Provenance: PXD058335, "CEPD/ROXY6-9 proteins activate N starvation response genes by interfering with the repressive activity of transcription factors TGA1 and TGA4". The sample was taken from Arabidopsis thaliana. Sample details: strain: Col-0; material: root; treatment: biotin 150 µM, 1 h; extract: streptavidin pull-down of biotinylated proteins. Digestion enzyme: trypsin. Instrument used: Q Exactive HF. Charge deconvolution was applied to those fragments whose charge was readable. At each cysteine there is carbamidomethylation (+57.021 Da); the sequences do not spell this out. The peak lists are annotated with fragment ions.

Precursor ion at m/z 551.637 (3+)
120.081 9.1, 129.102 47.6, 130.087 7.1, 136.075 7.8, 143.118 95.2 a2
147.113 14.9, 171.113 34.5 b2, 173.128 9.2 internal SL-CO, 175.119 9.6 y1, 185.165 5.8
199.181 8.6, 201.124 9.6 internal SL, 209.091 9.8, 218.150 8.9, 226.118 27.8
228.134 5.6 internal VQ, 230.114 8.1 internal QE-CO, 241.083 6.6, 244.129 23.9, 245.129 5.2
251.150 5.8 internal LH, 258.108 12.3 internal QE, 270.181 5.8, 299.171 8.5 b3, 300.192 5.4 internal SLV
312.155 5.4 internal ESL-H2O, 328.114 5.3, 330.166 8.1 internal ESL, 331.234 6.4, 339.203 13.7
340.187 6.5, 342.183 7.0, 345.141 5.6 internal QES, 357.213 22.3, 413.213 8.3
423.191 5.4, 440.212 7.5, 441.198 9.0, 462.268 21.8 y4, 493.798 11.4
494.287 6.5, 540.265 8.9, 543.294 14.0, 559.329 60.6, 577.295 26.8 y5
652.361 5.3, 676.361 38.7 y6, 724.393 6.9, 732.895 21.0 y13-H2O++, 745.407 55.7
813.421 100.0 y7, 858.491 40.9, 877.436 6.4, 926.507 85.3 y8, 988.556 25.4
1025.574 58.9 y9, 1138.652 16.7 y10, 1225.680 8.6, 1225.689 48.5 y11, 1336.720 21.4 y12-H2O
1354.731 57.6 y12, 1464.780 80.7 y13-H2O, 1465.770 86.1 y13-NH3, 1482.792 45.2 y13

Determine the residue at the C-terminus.
Arginine [R].

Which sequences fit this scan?
- AVQESLVLHVDSLSR (near certain, 99%)